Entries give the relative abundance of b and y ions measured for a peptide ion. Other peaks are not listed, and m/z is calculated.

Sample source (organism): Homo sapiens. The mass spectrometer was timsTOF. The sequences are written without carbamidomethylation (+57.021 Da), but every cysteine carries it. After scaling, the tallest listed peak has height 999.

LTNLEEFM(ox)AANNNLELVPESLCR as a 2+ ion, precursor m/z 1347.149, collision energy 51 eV
535.266: I = 756 [y4]
700.351: I = 607 [b6]
761.361: I = 999 [y6]
860.429: I = 831 [y7]
1102.556: I = 420 [y9]
1136.529: I = 719 [b10]
1215.640: I = 467 [y10]
1250.572: I = 625 [b11]

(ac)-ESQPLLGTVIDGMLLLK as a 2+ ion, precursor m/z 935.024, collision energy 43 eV
260.197: I = 728 [y2]
387.151: I = 999 [b3]
484.204: I = 681 [b4]
597.288: I = 364 [b5]
674.427: I = 663 [y6]
710.372: I = 579 [b6]
767.393: I = 495 [b7]
789.454: I = 486 [y7]
902.538: I = 850 [y8]
967.509: I = 252 [b9]
1001.606: I = 392 [y9]
1102.654: I = 411 [y10]
1159.676: I = 803 [y11]
1272.760: I = 504 [y12]
1385.844: I = 458 [y13]

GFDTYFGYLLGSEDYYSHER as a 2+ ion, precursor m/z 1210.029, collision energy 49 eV
304.162: I = 882 [y2]
421.172: I = 900 [b4]
441.220: I = 567 [y3]
528.253: I = 684 [y4]
691.316: I = 450 [y5]
731.304: I = 558 [b6]
788.325: I = 342 [b7]
854.379: I = 639 [y6]
951.388: I = 666 [b8]
969.406: I = 522 [y7]
1064.472: I = 378 [b9]
1098.449: I = 351 [y8]
1177.556: I = 468 [b10]
1185.481: I = 531 [y9]
1234.578: I = 261 [b11]
1242.502: I = 999 [y10]
1355.586: I = 234 [y11]
1468.670: I = 207 [y12]
1631.734: I = 810 [y13]

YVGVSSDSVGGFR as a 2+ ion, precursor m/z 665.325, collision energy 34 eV
263.139: I = 675 [b2]
320.160: I = 690 [b3]
419.229: I = 267 [b4]
436.230: I = 146 [y4]
506.261: I = 59 [b5]
535.299: I = 92 [y5]
622.331: I = 235 [y6]
708.320: I = 235 [b7]
737.358: I = 255 [y7]
795.352: I = 183 [b8]
824.390: I = 420 [y8]
894.420: I = 114 [b9]
911.422: I = 999 [y9]
1010.490: I = 218 [y10]
1067.512: I = 757 [y11]
1166.580: I = 359 [y12]

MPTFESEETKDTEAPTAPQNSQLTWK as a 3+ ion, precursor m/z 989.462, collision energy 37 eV
333.192: I = 840 [y2]
434.240: I = 379 [y3]
477.217: I = 272 [b4]
547.324: I = 689 [y4]
551.288: I = 916 [y9(2+)]
606.259: I = 500 [b5]
685.857: I = 560 [y12(2+)]
763.322: I = 303 [b13(2+)]
798.840: I = 916 [b14(2+)]
822.334: I = 613 [b7]
897.891: I = 999 [b16(2+)]
933.409: I = 538 [b17(2+)]
1052.424: I = 325 [b9]
1101.569: I = 431 [y9]
1267.074: I = 424 [b23(2+)]
1370.706: I = 197 [y12]
1410.637: I = 469 [b25(2+)]
1596.673: I = 522 [b14]

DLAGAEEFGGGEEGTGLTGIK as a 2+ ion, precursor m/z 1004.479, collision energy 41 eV
300.155: I = 490 [b3]
317.218: I = 411 [y3]
357.177: I = 229 [b4]
418.266: I = 999 [y4]
428.214: I = 467 [b5]
531.350: I = 252 [y5]
557.257: I = 322 [b6]
588.372: I = 710 [y6]
686.299: I = 327 [b7]
689.419: I = 308 [y7]
746.441: I = 481 [y8]
833.368: I = 504 [b8]
875.483: I = 318 [y9]
890.389: I = 177 [b9]
947.411: I = 430 [b10]
1004.432: I = 294 [b11]
1004.526: I = 570 [y10]
1061.547: I = 290 [y11]
1118.569: I = 392 [y12]
1133.475: I = 233 [b12]
1175.590: I = 205 [y13]
1262.517: I = 392 [b13]
1319.539: I = 247 [b14]
1322.659: I = 290 [y14]
1420.586: I = 135 [b15]
1451.701: I = 313 [y15]
1580.744: I = 280 [y16]
1691.740: I = 290 [b18]

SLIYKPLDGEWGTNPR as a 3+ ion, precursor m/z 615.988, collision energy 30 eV
272.172: I = 781 [y2]
314.207: I = 435 [b3]
365.685: I = 658 [y6(2+)]
386.215: I = 310 [y3]
477.271: I = 368 [b4]
487.262: I = 228 [y4]
544.284: I = 409 [y5]
605.366: I = 212 [b5]
621.299: I = 481 [y11(2+)]
685.347: I = 254 [y12(2+)]
730.363: I = 637 [y6]
766.878: I = 807 [y13(2+)]
823.420: I = 999 [y14(2+)]
916.427: I = 285 [y8]
987.551: I = 197 [b9]
1031.454: I = 295 [y9]
1116.594: I = 445 [b10]
1144.538: I = 248 [y10]
1241.591: I = 254 [y11]

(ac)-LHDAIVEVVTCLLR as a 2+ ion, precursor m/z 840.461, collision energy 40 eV
293.161: I = 318 [b2]
401.287: I = 545 [y3]
408.188: I = 999 [b3]
479.225: I = 530 [b4]
561.318: I = 507 [y4]
592.309: I = 696 [b5]
662.365: I = 636 [y5]
691.377: I = 568 [b6]
761.434: I = 250 [y6]
820.420: I = 394 [b7]
860.502: I = 295 [y7]
919.488: I = 280 [b8]
989.545: I = 810 [y8]
1018.557: I = 469 [b9]
1088.613: I = 636 [y9]
1119.604: I = 242 [b10]
1201.697: I = 265 [y10]
1272.734: I = 204 [y11]
1387.761: I = 386 [y12]

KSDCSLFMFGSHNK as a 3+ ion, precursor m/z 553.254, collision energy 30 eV
261.156: I = 195 [y2]
271.638: I = 453 [y5(2+)]
345.172: I = 202 [y6(2+)]
398.215: I = 415 [y3]
410.692: I = 143 [y7(2+)]
484.226: I = 79 [y8(2+)]
485.212: I = 110 [b8(2+)]
485.247: I = 110 [y4]
491.192: I = 146 [b4]
542.268: I = 674 [y5]
558.746: I = 218 [b9(2+)]
578.224: I = 405 [b5]
584.284: I = 333 [y10(2+)]
664.300: I = 120 [y11(2+)]
689.337: I = 999 [y6]
691.308: I = 384 [b6]
721.813: I = 305 [y12(2+)]
765.329: I = 215 [y13(2+)]
820.377: I = 418 [y7]
838.376: I = 633 [b7]
967.445: I = 143 [y8]
969.417: I = 230 [b8]
1167.562: I = 133 [y10]
1173.507: I = 197 [b10]

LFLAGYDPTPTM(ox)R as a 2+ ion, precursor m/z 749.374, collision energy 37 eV
261.160: I = 999 [b2]
374.244: I = 772 [b3]
445.281: I = 756 [b4]
502.302: I = 722 [b5]
520.255: I = 596 [y4]
621.302: I = 437 [y5]
665.366: I = 537 [b6]
718.355: I = 982 [y6]
780.393: I = 697 [b7]
833.382: I = 353 [y7]
996.445: I = 227 [y8]
1053.467: I = 520 [y9]
1124.504: I = 688 [y10]
1237.588: I = 210 [y11]

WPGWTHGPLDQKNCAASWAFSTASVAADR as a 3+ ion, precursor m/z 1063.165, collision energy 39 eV
919.421: I = 999 [b8]
1046.976: I = 188 [b18(2+)]
1078.495: I = 890 [y20(2+)]
1082.495: I = 818 [b19(2+)]
1275.591: I = 637 [b11]
1331.127: I = 637 [y25(2+)]
1449.674: I = 854 [b27(2+)]

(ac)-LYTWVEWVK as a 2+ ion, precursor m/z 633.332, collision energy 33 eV
246.181: I = 999 [y2]
319.165: I = 470 [b2]
420.213: I = 720 [b3]
432.261: I = 874 [y3]
561.303: I = 566 [y4]
606.292: I = 551 [b4]
660.372: I = 485 [y5]
705.361: I = 529 [b5]
834.403: I = 595 [b6]
846.451: I = 470 [y6]
947.499: I = 397 [y7]
1020.483: I = 566 [b7]
1110.562: I = 478 [y8]

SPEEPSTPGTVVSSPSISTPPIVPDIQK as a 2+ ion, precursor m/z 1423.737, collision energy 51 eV
600.335: I = 485 [y5]
699.404: I = 582 [y6]
728.310: I = 989 [b7]
882.384: I = 650 [b9]
1006.593: I = 999 [y9]